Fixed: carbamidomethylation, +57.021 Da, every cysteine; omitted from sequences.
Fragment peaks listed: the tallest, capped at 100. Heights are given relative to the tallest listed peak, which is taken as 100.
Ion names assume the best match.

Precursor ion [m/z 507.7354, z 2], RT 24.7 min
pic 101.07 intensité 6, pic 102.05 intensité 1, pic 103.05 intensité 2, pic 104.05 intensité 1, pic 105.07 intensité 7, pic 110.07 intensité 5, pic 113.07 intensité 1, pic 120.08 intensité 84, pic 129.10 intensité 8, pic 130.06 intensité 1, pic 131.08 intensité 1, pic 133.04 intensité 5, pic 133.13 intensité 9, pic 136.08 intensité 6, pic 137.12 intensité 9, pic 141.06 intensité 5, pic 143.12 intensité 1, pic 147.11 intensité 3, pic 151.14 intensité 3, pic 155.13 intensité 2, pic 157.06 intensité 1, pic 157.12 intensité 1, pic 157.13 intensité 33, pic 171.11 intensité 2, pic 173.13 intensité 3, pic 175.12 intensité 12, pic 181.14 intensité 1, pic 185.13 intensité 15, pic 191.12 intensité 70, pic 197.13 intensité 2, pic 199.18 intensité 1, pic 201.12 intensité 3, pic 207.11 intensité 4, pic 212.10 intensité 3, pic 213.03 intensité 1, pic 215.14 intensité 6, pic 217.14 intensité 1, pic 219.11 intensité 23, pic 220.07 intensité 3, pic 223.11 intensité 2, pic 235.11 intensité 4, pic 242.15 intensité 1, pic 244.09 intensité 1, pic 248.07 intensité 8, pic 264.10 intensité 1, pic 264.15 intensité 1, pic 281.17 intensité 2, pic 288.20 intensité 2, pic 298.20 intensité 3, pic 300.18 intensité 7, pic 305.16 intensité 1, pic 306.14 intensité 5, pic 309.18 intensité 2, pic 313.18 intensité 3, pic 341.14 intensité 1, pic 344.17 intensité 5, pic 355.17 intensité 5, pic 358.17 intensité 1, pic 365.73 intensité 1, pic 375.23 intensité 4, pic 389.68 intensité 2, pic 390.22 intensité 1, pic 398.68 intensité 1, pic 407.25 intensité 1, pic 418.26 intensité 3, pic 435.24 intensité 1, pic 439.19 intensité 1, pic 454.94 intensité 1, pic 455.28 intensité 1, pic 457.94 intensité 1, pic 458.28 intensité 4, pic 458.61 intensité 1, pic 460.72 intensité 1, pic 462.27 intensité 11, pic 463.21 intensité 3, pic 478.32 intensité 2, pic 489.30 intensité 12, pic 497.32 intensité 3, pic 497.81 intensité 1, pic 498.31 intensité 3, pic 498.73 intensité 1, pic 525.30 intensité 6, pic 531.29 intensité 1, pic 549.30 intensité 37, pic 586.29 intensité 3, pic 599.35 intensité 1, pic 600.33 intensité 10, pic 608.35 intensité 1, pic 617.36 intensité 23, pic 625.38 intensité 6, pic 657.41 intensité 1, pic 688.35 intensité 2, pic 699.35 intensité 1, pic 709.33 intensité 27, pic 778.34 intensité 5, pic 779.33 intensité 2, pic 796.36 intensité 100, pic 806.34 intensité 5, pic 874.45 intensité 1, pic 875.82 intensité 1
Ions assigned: 796.36 [y7]; 120.08 [Imm-F]; 191.12 [a2]; 549.30 [y5]; 709.33 [y6]; 219.11 [b2]; 175.12 [y1]; 462.27 [y4]; 248.07 [int. SC]; 778.34 [y7-H2O]; 355.17 [y6++]; 133.04 [Imm-C(cam)]; 306.14 [b3]; 207.11 [int. FS-CO]; 375.23 [y3]; 235.11 [int. FS]; 201.12 [int. SI]; 220.07 [int. SC-CO]; 173.13 [int. SI-CO]; 463.21 [y8-H2O++]; 779.33 [y7-NH3]; 389.68 [y7-H2O++]; 288.20 [y2]; 398.68 [y7++]; 498.73 [parent-H2O++]
First choice: AFSCSSSIR
Conf.: 80%
Close rivals: AFSCSSSLR, probability 15%
Precursor neutral mass: 1013.456 Da

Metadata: Sample: Homo sapiens. Experimental condition: extract: whole proteome; method: triplex SILAC (light/medium/heavy), basic reversed-phase fractionation, Q Exactive; silac mix: light lenalidomide 1 uM, medium lenalidomide 10 uM, heavy DMSO; fraction: 19. For digestion, trypsin was used. Fragmentation | HCD.